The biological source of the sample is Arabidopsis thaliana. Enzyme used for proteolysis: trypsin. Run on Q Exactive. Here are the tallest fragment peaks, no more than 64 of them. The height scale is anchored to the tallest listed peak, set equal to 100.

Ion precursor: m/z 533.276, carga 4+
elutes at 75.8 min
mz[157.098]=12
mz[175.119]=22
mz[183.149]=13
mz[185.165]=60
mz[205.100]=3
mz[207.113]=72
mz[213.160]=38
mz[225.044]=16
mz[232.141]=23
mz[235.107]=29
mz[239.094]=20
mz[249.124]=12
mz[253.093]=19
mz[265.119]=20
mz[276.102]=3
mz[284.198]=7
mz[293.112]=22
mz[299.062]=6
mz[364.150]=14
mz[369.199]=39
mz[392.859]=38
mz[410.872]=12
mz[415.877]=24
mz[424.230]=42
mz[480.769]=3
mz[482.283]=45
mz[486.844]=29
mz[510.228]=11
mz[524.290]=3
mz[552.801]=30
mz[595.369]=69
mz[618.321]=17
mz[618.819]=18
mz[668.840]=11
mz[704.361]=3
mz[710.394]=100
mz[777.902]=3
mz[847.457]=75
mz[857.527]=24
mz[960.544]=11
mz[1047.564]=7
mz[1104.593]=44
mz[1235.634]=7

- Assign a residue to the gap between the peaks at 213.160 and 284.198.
  The residue mass of alanine (A) is 71.037, which matches the gap of 71.038.

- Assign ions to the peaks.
  710.394 y6, 847.457 y7, 207.113 AY-CO internal, 595.369 y5, 185.165 a2, 482.283 y4, 1104.593 y10, 424.230 y7++, 369.199 y3, 213.160 b2, 552.801 y10++, 235.107 AY internal, 232.141 y2, 175.119 y1, 293.112 YE internal, 265.119 YE-CO internal, 253.093 HD internal, 618.819 y11++ isotope, 618.321 y11++, 364.150 AYE internal, 960.544 y8, 668.840 y12++, 284.198 b3, 1235.634 y11, 1047.564 y9, 704.361 y13++, 276.102 MGS internal, 524.290 y9++, 480.769 y8++, 777.902 y14++

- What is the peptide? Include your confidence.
  VLAYEFATMGSLHDILHGR
Chance of being right: 99%